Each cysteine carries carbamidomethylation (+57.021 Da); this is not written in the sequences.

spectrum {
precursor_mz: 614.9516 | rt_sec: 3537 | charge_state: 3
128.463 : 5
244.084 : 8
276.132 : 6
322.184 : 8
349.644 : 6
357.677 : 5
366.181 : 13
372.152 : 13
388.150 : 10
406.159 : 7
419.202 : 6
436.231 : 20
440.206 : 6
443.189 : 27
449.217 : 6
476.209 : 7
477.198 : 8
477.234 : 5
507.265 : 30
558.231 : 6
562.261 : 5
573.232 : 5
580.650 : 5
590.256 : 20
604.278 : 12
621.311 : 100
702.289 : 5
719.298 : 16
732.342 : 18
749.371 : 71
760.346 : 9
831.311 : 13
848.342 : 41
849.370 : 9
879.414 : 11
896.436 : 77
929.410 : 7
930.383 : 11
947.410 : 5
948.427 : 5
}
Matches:
- NEQAFEEVFQNANFR, 99%
Mods: none
Elemental formula: C81H115N23O27
Intensity explained: 84%
Bonds covered: 11 of 14
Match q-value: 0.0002
Measured neutral mass: 1841.833 Da
Residues whose order the peaks leave open: N1-Q3, F14-R15
What each peak is: 276.13 is internal FQ | 322.18 is y2 | 372.15 is b3 | 388.15 is internal FEE-H2O | 406.16 is internal FEE | 419.20 is y3-NH3 | 436.23 is y3 | 440.21 is y7-NH3++ | 443.19 is b4 | 477.20 is internal AFEE | 507.27 is y4 | 562.26 is a5 | 573.23 is b5-NH3 | 590.26 is b5 | 604.28 is y5-NH3 | 621.31 is y5 | 719.30 is b6 | 732.34 is y6-NH3 | 749.37 is y6 | 831.31 is b7-NH3 | 848.34 is b7 | 879.41 is y7-NH3 | 896.44 is y7 | 930.38 is b8-NH3 | 947.41 is b8

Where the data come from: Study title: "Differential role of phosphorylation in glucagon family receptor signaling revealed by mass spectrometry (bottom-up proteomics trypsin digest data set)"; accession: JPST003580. In terms of species, the sample is from Homo sapiens. Sample conditions: strain: FreeStyle 293-F; material: cells; treatment: biotinylated GCGR antagonist; dose: 1 µM; time: 10 min. Protease used: trypsin.